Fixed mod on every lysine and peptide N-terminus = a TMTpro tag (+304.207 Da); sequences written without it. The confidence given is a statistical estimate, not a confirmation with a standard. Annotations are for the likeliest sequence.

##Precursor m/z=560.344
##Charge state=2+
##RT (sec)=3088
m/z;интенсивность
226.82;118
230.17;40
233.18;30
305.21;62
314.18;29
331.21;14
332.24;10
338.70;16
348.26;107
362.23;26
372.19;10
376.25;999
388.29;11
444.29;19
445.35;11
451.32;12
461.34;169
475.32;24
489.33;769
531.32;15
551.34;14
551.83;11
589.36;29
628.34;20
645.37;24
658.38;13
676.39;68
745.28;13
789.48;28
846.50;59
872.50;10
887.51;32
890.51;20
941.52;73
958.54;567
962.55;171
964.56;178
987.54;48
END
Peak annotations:
331.21: y3 +GVR
444.29: y4 +L
531.32: y5 +S
645.37: y6 +N
362.23: b1 +G
475.32: b2 +I
589.36: b3 +N
676.39: b4 +S
789.48: b5 +L
846.50: b6 +G
314.18: y3-NH3
628.34: y6-NH3
658.38: b4-H2O
551.34: parent-H2O²⁺
551.83: parent-NH3²⁺
305.21: whole tag
Plausible peptides:
#1 GINSLGVR: probable
Elemental formula: C42[13C]7H87N13[15N]2O14 | Calculated mass: 1118.6732 Da | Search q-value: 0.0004 | Protein match: Uncharacterized protein (Bd2696, Q6MJS3) | Organism: Bdellovibrio bacteriovorus | Residues whose order the peaks leave open: V7-R8

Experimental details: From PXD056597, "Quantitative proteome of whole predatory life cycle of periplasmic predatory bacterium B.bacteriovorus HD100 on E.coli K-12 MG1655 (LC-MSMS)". Sample species: Bdellovibrio bacteriovorus HD100. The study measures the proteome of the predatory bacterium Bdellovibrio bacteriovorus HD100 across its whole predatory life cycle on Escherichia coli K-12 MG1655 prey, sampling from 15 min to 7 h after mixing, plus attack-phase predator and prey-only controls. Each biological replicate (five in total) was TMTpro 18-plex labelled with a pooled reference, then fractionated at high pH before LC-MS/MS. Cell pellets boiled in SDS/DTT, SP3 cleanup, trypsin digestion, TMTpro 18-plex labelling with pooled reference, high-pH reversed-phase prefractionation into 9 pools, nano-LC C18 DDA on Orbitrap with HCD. Experimental condition: strain: HD100 and K-12 MG1655; material: cell pellet; genotype: wild type; medium: Ca/HEPES buffer. The proteins had been digested by trypsin. Data were collected on Orbitrap Fusion Lumos.